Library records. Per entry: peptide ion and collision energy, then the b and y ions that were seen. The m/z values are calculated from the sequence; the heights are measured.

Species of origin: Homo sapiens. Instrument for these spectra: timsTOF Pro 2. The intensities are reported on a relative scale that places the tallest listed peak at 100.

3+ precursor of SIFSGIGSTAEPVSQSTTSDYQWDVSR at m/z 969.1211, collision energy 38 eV
262.1510 79 y2+
348.1918 43 b3+
361.2194 43 y3+
395.6957 67 y6++
435.2238 96 b4+
476.2463 89 y4+
492.2453 68 b5+
605.3293 34 b6+
662.3256 63 y5+
662.3508 38 b7+
722.8206 52 y12++
749.3828 48 b8+
786.8499 54 y13++
790.3842 37 y6+
830.3659 39 y14++
850.4305 9 b9+
921.4677 37 b10+
928.4265 67 y16++
953.4476 23 y7+
992.9478 88 y17++
1028.4663 96 y18++
1050.5103 100 b11+
1068.4745 64 y8+
1078.9902 10 y19++
1151.0170 68 y21++
1155.5065 62 y9+
1246.6313 51 b13+
1256.5542 18 y10+
1333.6635 73 b14+
1357.6019 27 y11+
1444.6339 9 y12+
1461.7220 40 b15+

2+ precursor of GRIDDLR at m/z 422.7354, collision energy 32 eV
288.2030 100 y2+
403.2299 50 y3+
442.2408 70 b4+
518.2569 54 y4+
557.2678 40 b5+
631.3409 21 y5+
670.3519 73 b6+

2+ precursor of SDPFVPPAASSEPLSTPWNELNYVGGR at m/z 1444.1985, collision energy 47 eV
388.2303 78 y4+
447.1874 100 b4+
546.2559 61 b5+
551.2936 51 y5+
643.3086 93 b6+
969.4677 46 b10+
1056.4996 65 b11+

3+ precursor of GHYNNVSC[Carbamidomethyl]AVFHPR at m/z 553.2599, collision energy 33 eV
272.1717 26 y2+
358.1510 55 b3+
386.6723 40 b7++
409.2306 48 y3+
472.1939 33 b4+
536.7715 33 y9++
556.2991 100 y4+
586.2368 35 b5+
655.3674 27 y5+
685.3052 54 b6+
726.4045 29 y6+
732.3461 22 y12++
886.4352 20 y7+
932.3679 11 b8+
973.4672 28 y8+
1003.4050 27 b9+
1072.5356 4 y9+
1102.4735 14 b10+
1249.5419 5 b11+

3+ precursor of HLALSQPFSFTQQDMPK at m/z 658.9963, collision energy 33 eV
251.1503 82 b2+
322.1874 91 b3+
375.2061 92 y3+
435.2714 100 b4+
490.2330 73 y4+
491.2613 66 b9++
522.3035 16 b5+
618.2916 66 y5+
650.3621 74 b6+
847.3978 64 y7+
894.4832 70 b8+
994.4662 77 y8+
1081.4983 72 y9+
1228.5667 88 y10+

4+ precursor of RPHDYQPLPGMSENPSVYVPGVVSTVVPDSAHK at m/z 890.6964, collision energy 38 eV
254.1611 18 b2+
284.1717 48 y2+
399.1881 100 b6++
442.2408 25 y4+
447.7145 58 b7++
477.2562 52 y9++
504.2565 64 b8++
520.7722 57 y10++
557.2678 14 y5+
570.3064 59 y11++
581.2936 44 b10++
646.8138 63 b11++
654.3206 69 y6+
669.3104 25 b5+
690.3299 42 b12++
696.8777 39 y14++
746.4119 32 y15++
753.3890 31 y7+
754.8512 40 b13++
797.3689 57 b6+
811.8726 54 b14++
852.4574 49 y8+
860.3990 65 b15++
894.4217 48 b7+
953.4492 51 b17++
953.5051 17 y9+
969.5202 22 y19++
1007.5057 49 b8+
1026.5416 43 y20++
1034.9810 48 b18++
1040.5371 49 y10+
1084.5151 67 b19++
1139.6055 28 y11+
1161.5522 52 b21++
1161.5800 35 b10+
1260.6206 50 b23++
1277.1364 33 y25++
1292.6205 14 b11+
1295.6954 28 y13+
1304.1366 29 b24++
1333.6783 49 y26++
1392.7482 28 y14+
1622.7380 28 b14+

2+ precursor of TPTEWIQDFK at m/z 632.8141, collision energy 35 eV
199.1077 100 b2+
294.1812 37 y2+
409.2082 68 y3+
537.2667 60 y4+
615.2773 50 b5+
650.3508 87 y5+
728.3614 43 b6+
836.4301 77 y6+
856.4199 37 b7+
965.4727 47 y7+
971.4469 53 b8+
1066.5204 42 y8+
1163.5731 49 y9+

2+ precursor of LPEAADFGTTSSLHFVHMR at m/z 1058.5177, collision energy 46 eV
597.2878 100 b6+
689.3552 85 y5+
744.3563 87 b7+
939.4982 32 y7+
1026.5302 36 y8+
1113.5623 58 y9+
1372.6791 30 y12+
1634.7744 41 y14+

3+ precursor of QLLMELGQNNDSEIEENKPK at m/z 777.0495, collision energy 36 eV
244.1656 100 y2+
355.2340 95 b3+
486.2745 28 b4+
537.2773 70 y9++
615.3171 63 b5+
615.3461 60 y5+
708.8337 35 y12++
728.4011 55 b6+
744.3887 51 y6+
801.3737 80 y14++
857.4727 64 y7+
857.9158 94 y15++
913.4811 60 b8+
986.5153 41 y8+
987.9573 74 y17++
1044.4993 71 y18++
1073.5474 70 y9+
1188.5742 59 y10+
1302.6172 42 y11+
1416.6602 49 y12+
1472.6686 49 b13+

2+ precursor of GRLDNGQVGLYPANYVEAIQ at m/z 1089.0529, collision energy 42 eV
260.1605 61 y2+
331.1976 88 y3+
442.2408 66 b4+
460.2402 100 y4+
556.2838 56 b5+
559.3086 59 y5+
722.3719 53 y6+
741.3638 60 b7+
836.4149 23 y7+
840.4323 52 b8+
1004.5048 81 y9+
1010.5378 40 b10+
1167.5681 79 y10+
1173.6011 11 b11+
1436.7421 47 y13+